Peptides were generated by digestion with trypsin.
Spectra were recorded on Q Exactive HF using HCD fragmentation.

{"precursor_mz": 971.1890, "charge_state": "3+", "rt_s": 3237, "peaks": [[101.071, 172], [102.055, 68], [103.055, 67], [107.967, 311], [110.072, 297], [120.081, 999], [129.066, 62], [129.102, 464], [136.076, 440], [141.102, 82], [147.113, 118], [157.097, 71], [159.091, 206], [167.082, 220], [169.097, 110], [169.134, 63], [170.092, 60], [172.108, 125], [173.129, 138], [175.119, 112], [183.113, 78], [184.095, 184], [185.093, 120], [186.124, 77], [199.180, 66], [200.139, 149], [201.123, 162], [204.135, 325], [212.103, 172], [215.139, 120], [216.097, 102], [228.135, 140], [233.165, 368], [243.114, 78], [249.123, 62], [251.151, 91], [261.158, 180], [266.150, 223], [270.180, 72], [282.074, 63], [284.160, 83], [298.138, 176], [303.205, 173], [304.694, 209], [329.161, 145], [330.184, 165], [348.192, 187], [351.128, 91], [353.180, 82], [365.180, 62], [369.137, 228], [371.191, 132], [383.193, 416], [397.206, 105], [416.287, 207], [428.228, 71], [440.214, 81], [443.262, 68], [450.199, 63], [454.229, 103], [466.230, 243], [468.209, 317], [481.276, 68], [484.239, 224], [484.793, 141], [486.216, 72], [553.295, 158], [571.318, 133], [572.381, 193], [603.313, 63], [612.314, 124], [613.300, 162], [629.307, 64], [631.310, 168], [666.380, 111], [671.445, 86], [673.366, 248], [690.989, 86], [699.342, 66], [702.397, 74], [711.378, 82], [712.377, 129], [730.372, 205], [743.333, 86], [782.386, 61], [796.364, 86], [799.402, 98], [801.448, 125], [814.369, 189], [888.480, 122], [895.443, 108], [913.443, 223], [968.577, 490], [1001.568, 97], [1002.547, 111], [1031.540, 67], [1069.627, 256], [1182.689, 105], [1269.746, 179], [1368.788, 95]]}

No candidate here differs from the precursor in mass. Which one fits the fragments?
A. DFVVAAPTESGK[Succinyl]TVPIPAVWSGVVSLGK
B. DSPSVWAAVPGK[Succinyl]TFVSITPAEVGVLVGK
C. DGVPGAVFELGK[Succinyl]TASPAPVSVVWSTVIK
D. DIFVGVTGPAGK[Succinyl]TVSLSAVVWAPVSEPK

Candidate B. Match counts for b and y ions: 3 for A, 14 for B, 1 for C and 1 for D.

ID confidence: firm
Assigned peaks:
immonium E: 102.055
immonium F: 120.081
y1-H2O: 129.102
y1: 147.113
immonium W: 159.091
y2-H2O: 186.124
y2: 204.135
int(PSV-H2O): 266.150
int(GVL): 270.180
int(PSV): 284.160
int(PAE): 298.138
y3: 303.205
int(WAA): 329.161
int(TFV-H2O): 330.184
int(TFV): 348.192
b4-H2O: 369.137
int(SPSV): 371.191
int(PGK[Succinyl]): 383.193
int(PAEV): 397.206
y4: 416.287
int(VWAA): 428.228
int(PAEVG): 454.229
b5-H2O: 468.209
int(PGK[Succinyl]T): 484.239
y10 2+: 484.793
b5: 486.216
int(PAEVGV): 553.295
y6: 572.381
int(PSVWAA): 612.314
int(PGK[Succinyl]TF): 631.310
y7: 671.445
b7: 743.333
b8-H2O: 796.364
b8: 814.369
b9-H2O: 895.443
b9: 913.443
y10: 968.577
y11: 1069.627
y13: 1269.746